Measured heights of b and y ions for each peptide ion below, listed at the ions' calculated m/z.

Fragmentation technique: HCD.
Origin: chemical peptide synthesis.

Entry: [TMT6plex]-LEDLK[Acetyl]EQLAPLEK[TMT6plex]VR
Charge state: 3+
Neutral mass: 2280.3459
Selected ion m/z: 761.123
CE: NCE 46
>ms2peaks
175.1190 <240> "y1"
274.1874 <40> "y2"
316.2263 <30> "y3++"
343.2543 <190> "b1"
435.7603 <20> "b5++"
472.2969 <190> "b2"
485.8160 <70> "y6++"
521.3345 <20> "y7++"
587.3238 <999> "b3"
631.4453 <70> "y3"
700.4079 <320> "b4"
760.4879 <30> "y4"
870.5134 <270> "b5"
873.5719 <40> "y5"
970.6247 <260> "y6"
999.5560 <180> "b6"
1041.6617 <140> "y7"
1127.6146 <60> "b7"
1154.7458 <50> "y8"
1282.8044 <30> "y9"
1411.8470 <20> "y10"

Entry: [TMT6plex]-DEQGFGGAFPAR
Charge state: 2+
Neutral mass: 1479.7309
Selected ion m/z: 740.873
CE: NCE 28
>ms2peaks
175.1190 <908> "y1"
246.1561 <52> "y2"
343.2088 <519> "y3"
345.1971 <999> "b1"
474.2397 <765> "b2"
490.2773 <156> "y4"
561.3143 <65> "y5"
602.2983 <376> "b3"
618.3358 <91> "y6"
659.3198 <208> "b4"
675.3573 <285> "y7"
806.3882 <246> "b5"
822.4257 <130> "y8"
863.4097 <130> "b6"
879.4471 <363> "y9"
920.4312 <169> "b7"
991.4683 <558> "b8"
1007.5057 <428> "y10"
1136.5483 <519> "y11"
1138.5366 <869> "b9"
1306.6266 <246> "b11"

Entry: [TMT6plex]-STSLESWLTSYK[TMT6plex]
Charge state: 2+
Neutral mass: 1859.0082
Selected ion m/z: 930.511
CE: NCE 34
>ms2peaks
317.2022 <400> "b1"
376.2757 <999> "y1"
418.2499 <170> "b2"
505.2820 <400> "b3"
539.3391 <529> "y2"
618.3660 <320> "b4"
626.3711 <500> "y3"
727.4188 <749> "y4"
747.4086 <759> "b5"
834.4406 <470> "b6"
840.5028 <529> "y5"
1020.5200 <390> "b7"
1026.5822 <240> "y6"
1113.6141 <500> "y7"
1133.6040 <260> "b8"
1234.6517 <110> "b9"
1242.6567 <200> "y8"
1355.7408 <130> "y9"

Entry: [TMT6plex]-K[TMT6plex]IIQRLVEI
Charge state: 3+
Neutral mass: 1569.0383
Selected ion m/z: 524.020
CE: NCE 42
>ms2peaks
132.1019 <158> "y1"
261.1445 <26> "y2"
294.2177 <473> "b1++"
350.7597 <683> "b2++"
407.3018 <999> "b3++"
471.3311 <999> "b4++"
549.3816 <158> "b5++"
587.4281 <79> "b1"
605.9236 <105> "b6++"
629.3981 <105> "y5"
655.4578 <79> "b7++"
719.9791 <79> "b8++"
757.4567 <237> "y6"
813.5963 <53> "b3"
870.5407 <342> "y7"
983.6248 <289> "y8"

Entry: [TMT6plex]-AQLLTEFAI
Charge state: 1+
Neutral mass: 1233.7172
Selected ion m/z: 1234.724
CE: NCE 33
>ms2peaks
301.2073 <280> "b1"
429.2659 <779> "b2"
542.3500 <999> "b3"
655.4340 <999> "b4"
756.4817 <559> "b5"
885.5243 <989> "b6"
1032.5928 <629> "b7"
1103.6299 <370> "b8"